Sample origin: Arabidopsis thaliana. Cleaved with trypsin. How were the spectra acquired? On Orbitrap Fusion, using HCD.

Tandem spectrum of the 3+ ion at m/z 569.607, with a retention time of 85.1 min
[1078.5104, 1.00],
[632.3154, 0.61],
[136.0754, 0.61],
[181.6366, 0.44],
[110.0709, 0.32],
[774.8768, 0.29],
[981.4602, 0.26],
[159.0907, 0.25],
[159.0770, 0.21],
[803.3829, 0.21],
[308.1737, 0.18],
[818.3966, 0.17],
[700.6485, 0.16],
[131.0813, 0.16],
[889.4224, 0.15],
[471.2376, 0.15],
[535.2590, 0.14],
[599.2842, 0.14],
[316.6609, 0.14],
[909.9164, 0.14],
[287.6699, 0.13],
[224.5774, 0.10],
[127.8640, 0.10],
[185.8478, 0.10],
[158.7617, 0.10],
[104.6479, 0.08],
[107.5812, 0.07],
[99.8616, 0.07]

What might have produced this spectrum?
TGYGIHPYWPSSWR
Probability correct: 0.99

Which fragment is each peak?
  110.0709 H immonium
  131.0813 a2
  136.0754 Y immonium
  159.0770 b2
  159.0907 W immonium
  308.1737 int(GIH)
  316.6609 y5++
  471.2376 int(YGIH)
  535.2590 y4
  599.2842 y9-H2O++
  632.3154 y5
  774.8768 y12++
  803.3829 y13++
  818.3966 y6
  889.4224 b8
  981.4602 y7
  1078.5104 y8